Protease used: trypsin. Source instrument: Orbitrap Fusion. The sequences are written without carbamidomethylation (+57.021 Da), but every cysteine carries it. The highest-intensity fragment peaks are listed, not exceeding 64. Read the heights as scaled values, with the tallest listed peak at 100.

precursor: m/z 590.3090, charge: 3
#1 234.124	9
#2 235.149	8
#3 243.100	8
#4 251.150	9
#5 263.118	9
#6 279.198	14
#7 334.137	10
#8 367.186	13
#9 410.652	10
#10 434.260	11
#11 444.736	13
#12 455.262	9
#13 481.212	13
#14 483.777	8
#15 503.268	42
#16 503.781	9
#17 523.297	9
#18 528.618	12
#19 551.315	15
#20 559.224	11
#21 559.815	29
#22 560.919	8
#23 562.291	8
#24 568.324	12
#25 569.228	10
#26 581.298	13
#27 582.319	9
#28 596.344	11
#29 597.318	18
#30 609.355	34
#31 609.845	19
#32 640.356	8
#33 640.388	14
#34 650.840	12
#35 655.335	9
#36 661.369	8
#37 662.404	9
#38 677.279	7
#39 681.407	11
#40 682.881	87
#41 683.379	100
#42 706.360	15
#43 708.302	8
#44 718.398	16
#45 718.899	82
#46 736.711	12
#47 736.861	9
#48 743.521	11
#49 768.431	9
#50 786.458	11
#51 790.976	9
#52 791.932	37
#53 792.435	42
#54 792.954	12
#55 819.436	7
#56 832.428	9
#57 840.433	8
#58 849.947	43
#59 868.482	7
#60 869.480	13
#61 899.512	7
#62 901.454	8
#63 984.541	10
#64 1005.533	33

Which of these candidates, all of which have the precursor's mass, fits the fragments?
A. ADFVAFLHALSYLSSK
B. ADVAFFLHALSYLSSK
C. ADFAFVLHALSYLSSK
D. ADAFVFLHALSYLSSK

The answer is C.

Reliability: 99%
Fragment ions: {"334.137": "b3", "434.260": "y4", "503.268": "y9++", "559.815": "y10++", "597.318": "y5", "609.355": "y11++", "682.881": "y12++", "683.379": "y12++ M+1", "718.398": "y13++", "791.932": "y14++", "792.435": "y14++ M+1", "840.433": "y15-H2O++", "868.482": "y8", "901.454": "b8", "1005.533": "y9"}